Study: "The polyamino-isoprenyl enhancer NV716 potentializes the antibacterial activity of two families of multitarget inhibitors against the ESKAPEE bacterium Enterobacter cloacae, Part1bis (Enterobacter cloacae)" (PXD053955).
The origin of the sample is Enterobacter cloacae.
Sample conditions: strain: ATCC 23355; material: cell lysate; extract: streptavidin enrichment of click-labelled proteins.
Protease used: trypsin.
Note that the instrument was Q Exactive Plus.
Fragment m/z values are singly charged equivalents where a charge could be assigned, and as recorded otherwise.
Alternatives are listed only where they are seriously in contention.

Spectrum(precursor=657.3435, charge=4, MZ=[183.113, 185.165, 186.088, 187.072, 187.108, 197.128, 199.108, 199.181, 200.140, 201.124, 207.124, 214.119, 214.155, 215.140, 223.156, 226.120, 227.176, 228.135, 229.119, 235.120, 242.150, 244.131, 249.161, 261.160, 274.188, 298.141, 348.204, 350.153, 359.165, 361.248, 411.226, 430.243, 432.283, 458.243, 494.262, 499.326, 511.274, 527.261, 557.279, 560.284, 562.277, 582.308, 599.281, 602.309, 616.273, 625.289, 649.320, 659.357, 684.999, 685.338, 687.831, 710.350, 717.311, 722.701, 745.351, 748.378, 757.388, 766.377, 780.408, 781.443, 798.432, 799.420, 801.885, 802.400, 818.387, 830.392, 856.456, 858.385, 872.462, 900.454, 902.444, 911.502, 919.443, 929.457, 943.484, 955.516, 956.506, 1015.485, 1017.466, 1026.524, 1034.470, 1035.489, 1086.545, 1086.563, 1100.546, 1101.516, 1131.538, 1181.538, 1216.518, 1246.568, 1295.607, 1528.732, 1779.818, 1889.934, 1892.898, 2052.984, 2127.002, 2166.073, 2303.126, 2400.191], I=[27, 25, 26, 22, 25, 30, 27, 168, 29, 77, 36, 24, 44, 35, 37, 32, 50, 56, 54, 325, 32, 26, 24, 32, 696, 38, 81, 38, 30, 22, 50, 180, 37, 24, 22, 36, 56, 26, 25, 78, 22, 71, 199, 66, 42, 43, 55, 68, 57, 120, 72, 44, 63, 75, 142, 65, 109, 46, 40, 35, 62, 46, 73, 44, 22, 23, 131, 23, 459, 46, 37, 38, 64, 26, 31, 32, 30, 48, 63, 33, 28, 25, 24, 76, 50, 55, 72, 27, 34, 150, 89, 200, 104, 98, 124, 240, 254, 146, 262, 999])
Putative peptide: IIPHIYSSIIDKDSGDTRPEDVR, 99%
PTMs: none
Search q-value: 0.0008
Precursor neutral mass: 2625.345 Da
Stretches of unproven order: S14-D16, T17-D21, V22-R23
Peak annotations: int(SI-H2O) (183.113) | a2 (199.181) | int(SI) (201.124) | int(PH-CO) (207.124) | b2 (227.176) | int(ID) (229.119) | int(PH) (235.120) | int(DK) (244.131) | y2 (274.188) | int(IPH) (348.204) | y18 3+ (684.999) | y18 3+ M+1 (685.338) | y12 2+ (687.831) | y19 3+ (722.701) | y13 2+ (745.351) | y14 2+ (801.885) | y7 (872.462) | b8 (911.502) | y10 (1131.538) | y11 (1246.568) | y17 (1889.934) | y18 (2052.984) | y19 (2166.073) | y20 (2303.126) | y21 (2400.191)